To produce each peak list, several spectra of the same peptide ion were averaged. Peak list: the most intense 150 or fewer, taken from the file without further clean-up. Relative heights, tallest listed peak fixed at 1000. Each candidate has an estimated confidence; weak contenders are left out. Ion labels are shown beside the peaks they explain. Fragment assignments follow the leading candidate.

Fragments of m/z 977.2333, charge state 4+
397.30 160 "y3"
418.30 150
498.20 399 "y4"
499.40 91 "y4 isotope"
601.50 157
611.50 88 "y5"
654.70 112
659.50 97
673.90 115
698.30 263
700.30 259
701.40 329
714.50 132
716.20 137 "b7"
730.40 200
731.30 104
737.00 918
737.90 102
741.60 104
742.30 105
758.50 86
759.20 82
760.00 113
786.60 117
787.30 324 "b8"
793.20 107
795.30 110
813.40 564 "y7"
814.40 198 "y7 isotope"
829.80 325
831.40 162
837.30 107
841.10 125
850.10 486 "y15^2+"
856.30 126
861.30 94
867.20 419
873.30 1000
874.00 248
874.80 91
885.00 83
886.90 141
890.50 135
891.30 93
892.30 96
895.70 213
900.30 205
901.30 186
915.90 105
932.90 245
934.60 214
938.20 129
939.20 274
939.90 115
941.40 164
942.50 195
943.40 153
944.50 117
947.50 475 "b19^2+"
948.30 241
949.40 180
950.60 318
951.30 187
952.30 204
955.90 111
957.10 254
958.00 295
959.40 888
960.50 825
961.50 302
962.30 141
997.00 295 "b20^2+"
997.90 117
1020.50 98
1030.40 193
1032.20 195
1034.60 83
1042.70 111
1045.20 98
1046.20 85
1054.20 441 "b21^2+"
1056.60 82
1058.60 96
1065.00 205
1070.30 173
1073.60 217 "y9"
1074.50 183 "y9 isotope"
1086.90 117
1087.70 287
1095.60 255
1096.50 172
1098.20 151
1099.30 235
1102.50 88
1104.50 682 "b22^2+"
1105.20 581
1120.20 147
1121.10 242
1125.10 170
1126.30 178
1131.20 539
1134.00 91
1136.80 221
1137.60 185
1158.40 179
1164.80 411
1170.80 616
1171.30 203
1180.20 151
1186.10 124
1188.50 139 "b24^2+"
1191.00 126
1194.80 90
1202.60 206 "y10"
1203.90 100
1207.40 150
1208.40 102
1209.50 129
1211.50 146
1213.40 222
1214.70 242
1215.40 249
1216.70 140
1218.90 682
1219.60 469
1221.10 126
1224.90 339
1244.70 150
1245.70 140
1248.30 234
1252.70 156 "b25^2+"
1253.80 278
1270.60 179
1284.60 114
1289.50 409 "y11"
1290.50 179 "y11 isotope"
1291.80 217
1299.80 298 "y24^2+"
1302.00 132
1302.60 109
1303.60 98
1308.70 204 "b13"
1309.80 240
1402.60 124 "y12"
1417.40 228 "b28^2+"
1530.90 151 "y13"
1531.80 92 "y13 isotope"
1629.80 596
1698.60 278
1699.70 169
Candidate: VM[+15.9949]AVDALASSHPLSSPANEVNTPAQISELFDSITYSK
Reliability: almost certain, 99%
Could also be: -
Molecular formula: C170H269N43O60S | Protein: Aminopeptidase N (Anpep, P15684) | Residues: 442-478

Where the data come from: Source organism: Rattus norvegicus. Fragmentation mode: CID. Fragment masses are of low resolution, good to about 0.5 m/z.